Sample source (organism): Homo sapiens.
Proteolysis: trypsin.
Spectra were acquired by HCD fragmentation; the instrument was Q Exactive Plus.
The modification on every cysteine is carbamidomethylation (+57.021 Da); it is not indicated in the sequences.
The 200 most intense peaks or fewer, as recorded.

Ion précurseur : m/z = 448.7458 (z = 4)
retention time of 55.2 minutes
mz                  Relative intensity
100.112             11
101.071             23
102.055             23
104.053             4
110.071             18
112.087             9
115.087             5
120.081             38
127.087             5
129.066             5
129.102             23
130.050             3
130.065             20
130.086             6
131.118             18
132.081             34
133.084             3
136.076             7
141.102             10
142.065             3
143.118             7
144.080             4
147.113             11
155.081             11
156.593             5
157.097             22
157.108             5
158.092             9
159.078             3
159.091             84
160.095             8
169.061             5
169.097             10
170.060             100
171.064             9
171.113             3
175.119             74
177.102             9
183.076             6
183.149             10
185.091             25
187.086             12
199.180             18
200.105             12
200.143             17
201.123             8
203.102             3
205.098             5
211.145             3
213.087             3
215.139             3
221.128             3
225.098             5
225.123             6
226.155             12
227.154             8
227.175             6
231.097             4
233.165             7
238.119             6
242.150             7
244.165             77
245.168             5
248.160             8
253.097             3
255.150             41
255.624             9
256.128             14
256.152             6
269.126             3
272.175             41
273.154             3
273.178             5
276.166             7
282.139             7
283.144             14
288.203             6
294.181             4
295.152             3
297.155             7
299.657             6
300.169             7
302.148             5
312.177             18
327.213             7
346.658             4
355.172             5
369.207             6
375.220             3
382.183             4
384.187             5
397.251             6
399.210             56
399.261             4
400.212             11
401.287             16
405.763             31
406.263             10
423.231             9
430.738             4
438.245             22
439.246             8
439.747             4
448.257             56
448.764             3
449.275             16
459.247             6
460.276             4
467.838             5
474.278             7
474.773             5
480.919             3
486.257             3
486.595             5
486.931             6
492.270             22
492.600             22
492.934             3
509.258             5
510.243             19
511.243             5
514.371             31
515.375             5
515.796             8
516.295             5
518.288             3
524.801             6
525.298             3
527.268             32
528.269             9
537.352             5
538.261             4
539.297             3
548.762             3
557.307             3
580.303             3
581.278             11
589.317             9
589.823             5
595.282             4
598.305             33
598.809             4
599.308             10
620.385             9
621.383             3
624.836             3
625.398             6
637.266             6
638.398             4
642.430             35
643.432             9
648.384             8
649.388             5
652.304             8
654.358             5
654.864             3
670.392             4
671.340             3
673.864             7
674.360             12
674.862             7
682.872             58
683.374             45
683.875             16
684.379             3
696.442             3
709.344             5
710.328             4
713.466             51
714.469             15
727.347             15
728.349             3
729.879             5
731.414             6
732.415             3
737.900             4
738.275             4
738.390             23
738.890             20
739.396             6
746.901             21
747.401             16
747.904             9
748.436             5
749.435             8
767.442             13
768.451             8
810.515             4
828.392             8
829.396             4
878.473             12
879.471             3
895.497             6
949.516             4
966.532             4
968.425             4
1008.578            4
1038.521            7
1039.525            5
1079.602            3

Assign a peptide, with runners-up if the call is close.
#1 WLQGLRPLTEAQSHR (confidence 0.99)

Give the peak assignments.
101.071 immonium Q
102.055 immonium E
110.071 immonium H
112.087 immonium R-NH3
156.593 y2++
157.108 y1-H2O
158.092 y1-NH3
159.091 immonium W
160.095 immonium W isotope
175.119 y1
255.624 y4-NH3++
272.175 a2
273.178 a2 isotope
295.152 y2-NH3
299.657 y5++
300.169 b2
312.177 y2
327.213 internal GLR
355.172 y6-H2O++
369.207 b6-NH3++
382.183 y3-NH3
399.210 y3
400.212 y3 isotope
474.278 b8-NH3++
509.258 y4-H2O
510.243 y4-NH3
511.243 y4-NH3 isotope
524.801 b9-NH3++
525.298 b9-NH3++ isotope
527.268 y4
528.269 y4 isotope
581.278 y5-NH3
589.317 b10-NH3++
589.823 b10-NH3++ isotope
598.305 y5
599.308 y5 isotope
624.836 b11-NH3++
654.358 y11++
654.864 y11++ isotope
673.864 y12-H2O++
674.360 y12-NH3++
674.862 y12-NH3++ isotope
682.872 y12++
683.374 y12++ isotope
683.875 y12++ 2nd isotope
684.379 y12++ 3rd isotope
709.344 y6-H2O
727.347 y6
728.349 y6 isotope
737.900 y13-H2O++
738.390 y13-NH3++
738.890 y13-NH3++ isotope
739.396 y13-NH3++ 2nd isotope
746.901 y13++
747.401 y13++ isotope
747.904 y13++ 2nd isotope
828.392 y7
829.396 y7 isotope
1038.521 y9
1039.525 y9 isotope